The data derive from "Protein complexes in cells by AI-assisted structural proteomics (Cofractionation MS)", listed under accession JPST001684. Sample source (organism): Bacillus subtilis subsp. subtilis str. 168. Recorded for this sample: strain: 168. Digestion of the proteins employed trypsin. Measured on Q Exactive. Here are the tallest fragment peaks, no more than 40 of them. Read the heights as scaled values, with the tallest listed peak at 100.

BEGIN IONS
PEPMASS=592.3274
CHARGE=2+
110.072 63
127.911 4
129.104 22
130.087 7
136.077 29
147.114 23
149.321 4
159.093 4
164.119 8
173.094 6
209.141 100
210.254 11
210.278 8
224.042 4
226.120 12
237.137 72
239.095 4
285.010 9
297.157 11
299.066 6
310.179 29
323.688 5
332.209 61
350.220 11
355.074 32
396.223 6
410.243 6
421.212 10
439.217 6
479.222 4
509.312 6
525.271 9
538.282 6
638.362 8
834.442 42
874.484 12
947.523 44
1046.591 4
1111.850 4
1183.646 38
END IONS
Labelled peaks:
mz,ion
147.11,y1 +K
310.18,y2 +Y
439.22,y3 +E
538.28,y4 +V
834.44,y7 +PQA
947.52,y8 +L
1046.59,y9 +V
237.14,b2 +HV
350.22,b3 +L
323.69,b6^2+ +PQA
874.48,b8 +VE
129.10,y1-H2O
130.09,y1-NH3
421.21,y3-H2O
332.21,b3-H2O
209.14,a2
1183.65,precursor
226.12,int PQ
297.16,int PQA
396.22,int PQAV
410.24,int LPQA
525.27,int PQAVE
110.07,imm(H)
136.08,imm(Y)
First choice: HVLPQAVEYK
Probability: 0.99
Mass error: +0.5 ppm
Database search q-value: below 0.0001
Stretches of unproven order: P4-A6